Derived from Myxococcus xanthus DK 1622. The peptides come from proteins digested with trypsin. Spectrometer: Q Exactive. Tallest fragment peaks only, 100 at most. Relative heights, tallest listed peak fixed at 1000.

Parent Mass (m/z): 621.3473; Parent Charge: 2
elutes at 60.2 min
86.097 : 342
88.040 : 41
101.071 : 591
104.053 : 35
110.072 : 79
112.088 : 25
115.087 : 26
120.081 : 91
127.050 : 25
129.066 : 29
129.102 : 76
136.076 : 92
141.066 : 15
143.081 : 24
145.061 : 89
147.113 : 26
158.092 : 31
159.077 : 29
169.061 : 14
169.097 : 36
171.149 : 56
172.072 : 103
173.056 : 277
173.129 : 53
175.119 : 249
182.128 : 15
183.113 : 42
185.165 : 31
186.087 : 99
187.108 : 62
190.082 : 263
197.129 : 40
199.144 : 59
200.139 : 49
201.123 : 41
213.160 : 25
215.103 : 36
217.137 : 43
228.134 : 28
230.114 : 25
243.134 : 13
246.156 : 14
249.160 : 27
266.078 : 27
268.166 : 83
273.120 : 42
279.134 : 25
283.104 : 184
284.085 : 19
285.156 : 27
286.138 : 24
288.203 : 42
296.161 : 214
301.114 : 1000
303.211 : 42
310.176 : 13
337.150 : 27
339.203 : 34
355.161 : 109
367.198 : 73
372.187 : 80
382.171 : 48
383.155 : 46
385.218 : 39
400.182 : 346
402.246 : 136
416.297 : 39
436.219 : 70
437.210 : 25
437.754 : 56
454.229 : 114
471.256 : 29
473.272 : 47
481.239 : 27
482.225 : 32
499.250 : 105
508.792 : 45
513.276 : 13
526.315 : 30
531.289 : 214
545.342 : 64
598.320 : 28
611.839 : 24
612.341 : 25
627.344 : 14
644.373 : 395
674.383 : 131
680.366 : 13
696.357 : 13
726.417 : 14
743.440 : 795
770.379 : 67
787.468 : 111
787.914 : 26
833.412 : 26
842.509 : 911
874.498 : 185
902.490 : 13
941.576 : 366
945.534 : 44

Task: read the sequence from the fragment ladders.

Taking the precursor at m/z 621.3473 with its charge of 2+, we get a neutral mass of 1240.680 Da.

y series, read from the C-terminus, starting from water plus a proton (19.018):
y1 175.119: +156.101 = R
y2 288.203: +113.084 = L/I
y3 402.246: +114.043 = N
y4 531.289: +129.043 = E
y5 644.373: +113.084 = L/I
y6 743.440: +99.067 = V
y7 842.509: +99.069 = V
y8 941.576: +99.067 = V
Remainder from the last y ion to MH+: 300.11 = a gap (could be H + Y, or N + W, in either order)

The b-ion series, read from the N-terminus, with a start of 1.007 (one proton):
b2 173.056: +172.049 = a gap (could be D + G, in either order)
b3 301.114: +128.058 = Q
b4 400.182: +99.068 = V
b5 499.250: +99.068 = V
b6 598.320: +99.070 = V

The steps fix [172.049 Da]QVVVLENLR, where a mass stands for residues that they leave open. L stands for leucine or isoleucine, which have the same mass.

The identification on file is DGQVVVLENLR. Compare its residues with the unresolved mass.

172.049 = DG (calculated 172.048)
The whole peptide comes to 1240.678 Da, against 1240.680 measured.

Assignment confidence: 99%
Ion assignments: y1 = 175.119; y2 = 288.203; y3 = 402.246; y4 = 531.289; y5 = 644.373; y6 = 743.440; y7 = 842.509; y8 = 941.576; b2 = 173.056; b3 = 301.114; b4 = 400.182; b5 = 499.250; b6 = 598.320; y1-17 = 158.092; y3-17 = 385.218; y4-18 = 513.276; y5-17 = 627.344; y6-17 = 726.417; y9-18(2+) = 526.315; b3-18 = 283.104; b3-17 = 284.085; b4-18 = 382.171; b4-17 = 383.155; b5-18 = 481.239; b5-17 = 482.225; a1 = 88.040; a2 = 145.061; a3 = 273.120; a4 = 372.187; a5 = 471.256; precursor-18(2+) = 612.341; int VV-28 = 171.149; int VL-28 = 185.165; int GQ = 186.087; int VV = 199.144; int QV-28 = 200.139; int VL = 213.160; int QV = 228.134; int LE = 243.134; int GQV = 285.156; imm L/I = 86.097; imm Q = 101.071; imm R-17 = 112.088